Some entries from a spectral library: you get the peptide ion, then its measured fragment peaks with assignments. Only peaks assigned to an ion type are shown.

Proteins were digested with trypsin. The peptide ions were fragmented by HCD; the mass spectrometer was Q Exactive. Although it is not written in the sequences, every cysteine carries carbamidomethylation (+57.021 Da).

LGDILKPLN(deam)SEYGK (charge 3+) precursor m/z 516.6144
129.102	100	y1-18
130.087	6	y1-17
136.076	29	Imm-Y
143.118	20	a2
147.113	12	y1
171.113	28	b2
183.149	6	int. PL-28
186.124	5	y2-18
199.181	23	int. IL-28
201.124	24	int. DI-28
204.134	18	y2
211.144	6	int. PL
227.175	23	int. IL
229.118	17	int. DI
242.186	25	int. LK
258.145	5	a3
286.140	73	b3
339.239	4	int. LKP
342.201	4	int. DIL
367.196	16	y3
371.229	10	a4
399.225	13	b4
454.722	5	y8^2+
496.241	4	y4
518.771	12	y9^2+
583.272	20	y5
689.366	5	y12^2+
698.300	23	y6
717.880	19	y13^2+
811.389	4	y7
890.423	8	y8-18
908.438	74	y8
1036.530	12	y9
Chance of being right: 0.99

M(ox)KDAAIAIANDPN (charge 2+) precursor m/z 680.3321
133.061	6	y1
213.087	12	y2-17
230.113	100	y2
276.137	2	b2
301.114	5	int. AND
345.139	13	y3
414.198	4	int. IAND
530.220	5	y5
533.242	4	b5
582.324	2	b6-64
643.300	2	y6
646.321	9	b6
653.363	5	b7-64
717.359	15	b7
766.441	6	b8-64
830.446	11	b8
1130.536	6	b11
Chance of being right: 0.99

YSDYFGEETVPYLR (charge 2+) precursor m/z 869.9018
120.081	13	Imm-F
136.075	69	Imm-Y
175.119	45	y1
223.107	12	a2
251.102	23	b2
288.202	16	y2
348.118	24	b3-18
366.129	61	b3
531.292	9	y4-17
548.318	100	y4
647.389	63	y5
748.435	21	y6
877.477	29	y7
1006.520	14	y8
1063.540	89	y9
1210.609	53	y10
1373.673	9	y11
Chance of being right: 0.99

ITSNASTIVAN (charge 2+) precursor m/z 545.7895
86.097	31	Imm-L/I
87.055	14	Imm-N
133.060	100	y1
171.112	7	int. VA
187.071	31	y2-17
187.144	4	a2
197.129	3	b2-18
204.098	38	y2
215.139	11	b2
273.118	3	int. SNA
284.159	3	b3-18
303.166	4	y3
373.211	3	int. ASTI
374.167	4	int. TSNA
487.252	9	b5
657.323	11	b7-18
658.308	3	b7-17
675.334	3	b7
Chance of being right: 0.99